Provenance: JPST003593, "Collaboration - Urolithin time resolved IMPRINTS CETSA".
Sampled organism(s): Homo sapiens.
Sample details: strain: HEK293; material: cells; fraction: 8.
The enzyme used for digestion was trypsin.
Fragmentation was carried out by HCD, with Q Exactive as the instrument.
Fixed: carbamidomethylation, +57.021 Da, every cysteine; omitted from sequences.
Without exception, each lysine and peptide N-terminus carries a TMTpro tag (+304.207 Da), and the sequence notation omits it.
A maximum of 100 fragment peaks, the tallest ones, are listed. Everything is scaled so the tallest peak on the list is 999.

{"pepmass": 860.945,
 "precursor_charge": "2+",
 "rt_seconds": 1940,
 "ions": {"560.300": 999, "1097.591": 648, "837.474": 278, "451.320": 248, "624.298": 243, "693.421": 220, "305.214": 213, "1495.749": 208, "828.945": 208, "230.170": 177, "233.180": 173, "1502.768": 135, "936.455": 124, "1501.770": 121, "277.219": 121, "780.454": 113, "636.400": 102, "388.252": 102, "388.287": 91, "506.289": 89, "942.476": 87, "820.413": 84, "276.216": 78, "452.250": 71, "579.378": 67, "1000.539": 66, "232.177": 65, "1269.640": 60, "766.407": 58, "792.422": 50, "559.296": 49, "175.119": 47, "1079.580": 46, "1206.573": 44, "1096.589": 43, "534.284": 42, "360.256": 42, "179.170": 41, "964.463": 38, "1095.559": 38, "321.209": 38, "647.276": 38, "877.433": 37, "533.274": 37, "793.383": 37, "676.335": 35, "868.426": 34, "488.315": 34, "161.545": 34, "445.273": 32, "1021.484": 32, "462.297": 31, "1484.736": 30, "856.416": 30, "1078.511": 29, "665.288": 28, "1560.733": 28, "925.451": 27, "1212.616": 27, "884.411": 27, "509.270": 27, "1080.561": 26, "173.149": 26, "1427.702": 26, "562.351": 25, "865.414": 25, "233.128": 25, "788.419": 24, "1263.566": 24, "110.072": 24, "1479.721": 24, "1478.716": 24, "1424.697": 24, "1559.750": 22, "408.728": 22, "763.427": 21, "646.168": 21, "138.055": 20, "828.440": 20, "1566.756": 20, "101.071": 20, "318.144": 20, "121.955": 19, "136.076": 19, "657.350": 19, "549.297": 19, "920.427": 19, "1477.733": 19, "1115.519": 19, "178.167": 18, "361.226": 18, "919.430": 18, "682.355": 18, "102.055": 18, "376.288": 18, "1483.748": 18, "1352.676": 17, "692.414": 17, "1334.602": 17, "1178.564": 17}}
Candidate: M[Oxidation]GDPYGSGGQK
Confidence in the match: 99%
Monoisotopic mass: 1719.8747 Da
Explained intensity: 58%
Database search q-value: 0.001
Source protein: Splicing factor, proline- and glutamine-rich (SFPQ, P23246)
Location: 620-630
Protein's organism: Homo sapiens
Specificity: one end was not made by the enzyme
Order taken from the database: none
Interpreted peaks: 560.300 [b3-CH4SO]; 1097.591 [y8]; 837.474 [y6]; 451.320 [y1]; 624.298 [b3]; 693.421 [y4]; 305.214 [tag ion]; 828.945 [precursor-CH4SO(2+)]; 780.454 [y5]; 636.400 [y3]; 820.413 [b5-CH4SO]; 452.250 [b1]; 579.378 [y2]; 1000.539 [y7]; 1269.640 [y10]; 1079.580 [y8-H2O]; 1206.573 [b10-CH4SO]; 964.463 [b7-CH4SO]; 877.433 [b6-CH4SO]; 445.273 [b2-CH4SO]; 1021.484 [b8-CH4SO]; 856.416 [a5]; 1078.511 [b9-CH4SO]; 1212.616 [y9]; 884.411 [b5]; 509.270 [b2]; 1080.561 [y8-NH3]; 562.351 [y2-NH3]; 763.427 [y5-NH3]; 101.071 [Q immonium]; 318.144 [internal PYG]; 136.076 [Y immonium]; 657.350 [b4-CH4SO]; 549.297 [y8(2+)]